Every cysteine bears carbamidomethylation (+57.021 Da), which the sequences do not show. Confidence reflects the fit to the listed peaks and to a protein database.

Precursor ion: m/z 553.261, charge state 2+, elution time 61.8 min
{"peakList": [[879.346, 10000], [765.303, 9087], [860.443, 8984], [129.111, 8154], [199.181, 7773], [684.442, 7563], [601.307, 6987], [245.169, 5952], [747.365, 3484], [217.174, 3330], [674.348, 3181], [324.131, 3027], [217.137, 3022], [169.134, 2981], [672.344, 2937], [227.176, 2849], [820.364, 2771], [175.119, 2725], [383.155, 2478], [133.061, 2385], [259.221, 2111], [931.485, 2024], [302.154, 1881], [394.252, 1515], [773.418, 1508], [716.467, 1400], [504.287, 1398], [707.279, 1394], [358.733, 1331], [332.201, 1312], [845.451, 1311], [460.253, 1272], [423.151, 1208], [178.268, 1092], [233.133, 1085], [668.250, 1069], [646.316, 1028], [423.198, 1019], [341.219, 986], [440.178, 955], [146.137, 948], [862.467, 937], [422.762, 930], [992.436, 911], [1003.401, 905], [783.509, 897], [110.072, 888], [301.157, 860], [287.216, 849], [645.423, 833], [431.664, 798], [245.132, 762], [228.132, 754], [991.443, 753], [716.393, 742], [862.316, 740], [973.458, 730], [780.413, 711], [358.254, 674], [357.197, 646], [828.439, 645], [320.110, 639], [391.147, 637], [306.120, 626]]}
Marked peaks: 175.119 is y1 +R | 668.250 is y5 | 765.303 is y6 +P | 383.155 is y6^2+ | 879.346 is y7 +N | 440.178 is y7^2+ | 992.436 is y8 +I | 227.176 is b2 +LI | 341.219 is b3 +N | 862.316 is y7-NH3 | 431.664 is y7-NH3^2+ | 199.181 is a2
Rank 1: LINPDCSMR
Probability: 99%
Modifications: only the fixed ones
Theoretical neutral mass: 1104.5056 Da
Bond coverage: 5 of 8
From protein: Hypothetical conserved protein (RHE_PE00429, Q2JZW0)
Protein positions: 51-59
Species: Rhizobium etli
Order not shown by the fragments: D5-M8

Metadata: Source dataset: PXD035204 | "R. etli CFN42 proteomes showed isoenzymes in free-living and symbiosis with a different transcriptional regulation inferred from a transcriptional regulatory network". Species of origin: Rhizobium etli CFN 42. Recorded for this sample: strain: CFN42; material: free-living cells; setting: free-living culture; time: 6 h growth; medium: minimal medium with ammonium chloride and succinate. Digestion enzyme: trypsin. Data were collected with HCD fragmentation on LTQ.